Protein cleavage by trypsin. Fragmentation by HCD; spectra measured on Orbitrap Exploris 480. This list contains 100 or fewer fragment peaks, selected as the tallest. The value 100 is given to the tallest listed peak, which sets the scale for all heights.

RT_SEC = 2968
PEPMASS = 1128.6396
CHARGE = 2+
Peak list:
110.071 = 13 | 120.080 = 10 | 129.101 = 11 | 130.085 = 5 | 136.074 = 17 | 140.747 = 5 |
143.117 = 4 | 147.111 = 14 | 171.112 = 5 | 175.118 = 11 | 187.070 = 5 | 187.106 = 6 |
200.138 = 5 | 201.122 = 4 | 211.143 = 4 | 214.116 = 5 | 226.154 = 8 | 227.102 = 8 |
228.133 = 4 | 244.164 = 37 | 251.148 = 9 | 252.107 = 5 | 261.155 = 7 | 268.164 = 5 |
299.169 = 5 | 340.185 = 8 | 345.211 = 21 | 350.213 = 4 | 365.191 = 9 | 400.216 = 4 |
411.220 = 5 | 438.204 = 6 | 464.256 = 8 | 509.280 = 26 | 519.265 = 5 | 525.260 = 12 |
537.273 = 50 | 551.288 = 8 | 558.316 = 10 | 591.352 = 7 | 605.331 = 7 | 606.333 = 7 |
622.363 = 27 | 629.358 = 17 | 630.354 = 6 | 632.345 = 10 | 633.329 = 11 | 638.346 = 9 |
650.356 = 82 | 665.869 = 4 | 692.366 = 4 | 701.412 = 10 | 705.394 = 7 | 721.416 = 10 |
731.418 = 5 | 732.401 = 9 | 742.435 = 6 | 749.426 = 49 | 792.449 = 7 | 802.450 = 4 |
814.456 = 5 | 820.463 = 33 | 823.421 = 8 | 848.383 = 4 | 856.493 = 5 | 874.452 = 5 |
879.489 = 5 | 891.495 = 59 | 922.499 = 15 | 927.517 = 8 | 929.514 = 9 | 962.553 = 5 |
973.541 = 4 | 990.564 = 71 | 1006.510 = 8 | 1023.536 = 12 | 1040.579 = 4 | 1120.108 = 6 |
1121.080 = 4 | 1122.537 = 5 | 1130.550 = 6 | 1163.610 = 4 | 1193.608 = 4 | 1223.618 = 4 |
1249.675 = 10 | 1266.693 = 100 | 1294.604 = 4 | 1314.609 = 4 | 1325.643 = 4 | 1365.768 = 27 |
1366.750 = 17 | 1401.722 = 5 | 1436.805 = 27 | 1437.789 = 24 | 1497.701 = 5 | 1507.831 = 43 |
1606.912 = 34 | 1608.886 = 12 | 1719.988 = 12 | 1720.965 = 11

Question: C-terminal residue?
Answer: That is lysine (K).

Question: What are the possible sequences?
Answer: VSVNHLVAAVPELANIANVTPK
Match confidence: 0.99

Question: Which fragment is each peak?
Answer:
mz,ion
110.07,imm(H)
129.10,y1-18
130.09,y1-17
143.12,VA-28 internal
147.11,y1
171.11,VA internal
187.11,b2
200.14,NI-28 internal
201.12,VT internal
214.12,VN internal
226.15,y2-18
227.10,PE internal
228.13,NI internal
244.16,y2
251.15,HL internal
252.11,NH internal
268.16,b3-18
299.17,LAN internal
340.19,PEL internal
345.21,y3
365.19,NHL internal
400.22,b4
411.22,PELA internal
438.20,SVNH internal
464.26,VNHL internal
509.28,a5
519.27,b5-18
525.26,PELAN internal
537.27,b5
558.32,y5
622.36,a6
629.36,y6
632.35,b6-18
633.33,b6-17
638.35,PELANI internal
650.36,b6
731.42,b7-18
732.40,b7-17
742.44,y7
749.43,b7
802.45,b8-18
814.46,b16(2+)
820.46,b8
856.49,y8
891.50,b9
927.52,y9
973.54,b10-17
990.56,b10
1120.11,parent-17(2+)
1249.68,y12-17
1266.69,y12
1365.77,y13
1436.81,y14
1507.83,y15
1606.91,y16
1719.99,y17